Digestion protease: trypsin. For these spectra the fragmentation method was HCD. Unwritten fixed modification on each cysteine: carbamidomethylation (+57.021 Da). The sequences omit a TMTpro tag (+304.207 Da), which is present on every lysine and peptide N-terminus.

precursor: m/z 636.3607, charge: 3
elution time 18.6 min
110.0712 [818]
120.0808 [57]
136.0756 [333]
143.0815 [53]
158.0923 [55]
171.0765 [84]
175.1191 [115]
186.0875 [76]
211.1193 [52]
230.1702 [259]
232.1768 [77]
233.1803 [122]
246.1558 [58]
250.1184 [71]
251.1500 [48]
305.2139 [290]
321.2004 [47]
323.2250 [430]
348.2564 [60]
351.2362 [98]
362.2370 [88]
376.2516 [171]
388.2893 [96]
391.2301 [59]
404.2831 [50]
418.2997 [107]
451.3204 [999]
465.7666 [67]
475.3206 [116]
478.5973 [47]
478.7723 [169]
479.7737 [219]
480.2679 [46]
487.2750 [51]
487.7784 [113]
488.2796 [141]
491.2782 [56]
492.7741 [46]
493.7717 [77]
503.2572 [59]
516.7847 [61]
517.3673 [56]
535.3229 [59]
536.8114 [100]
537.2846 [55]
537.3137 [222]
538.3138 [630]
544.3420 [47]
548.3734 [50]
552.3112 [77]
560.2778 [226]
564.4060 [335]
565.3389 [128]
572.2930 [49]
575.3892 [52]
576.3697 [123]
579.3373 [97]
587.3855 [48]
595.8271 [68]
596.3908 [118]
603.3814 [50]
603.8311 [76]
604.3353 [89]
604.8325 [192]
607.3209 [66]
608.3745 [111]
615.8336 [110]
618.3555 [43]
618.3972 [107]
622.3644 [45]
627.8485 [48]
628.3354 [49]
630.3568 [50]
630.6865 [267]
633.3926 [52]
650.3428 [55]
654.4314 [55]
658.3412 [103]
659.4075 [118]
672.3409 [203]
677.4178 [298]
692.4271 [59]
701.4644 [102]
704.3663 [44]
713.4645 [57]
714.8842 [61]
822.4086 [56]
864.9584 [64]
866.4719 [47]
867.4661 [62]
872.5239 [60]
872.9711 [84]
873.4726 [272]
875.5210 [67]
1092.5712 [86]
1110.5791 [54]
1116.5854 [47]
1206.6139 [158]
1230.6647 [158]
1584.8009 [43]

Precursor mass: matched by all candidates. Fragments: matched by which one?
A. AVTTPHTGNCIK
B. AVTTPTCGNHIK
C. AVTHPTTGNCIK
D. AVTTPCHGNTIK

AVTTPTCGNHIK, labeled B.

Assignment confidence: very high
Fragment assignments: immonium H at 110.07; tag ion at 305.21; a1 at 348.26; y3++ at 351.24; b1 at 376.25; y1 at 451.32; b2 at 475.32; y6++ at 516.78; a3 at 548.37; y2 at 564.41; b3 at 576.37; y8-NH3++ at 607.32; y8++ at 615.83; prec-H2O+++ at 630.36; prec-NH3+++ at 630.69; b4-H2O at 659.41; b10++ at 672.34; b4 at 677.42; y3 at 701.46; y5 at 872.52; b6 at 875.52; b8 at 1092.57; y7-NH3 at 1116.59; b9 at 1206.61; y8 at 1230.66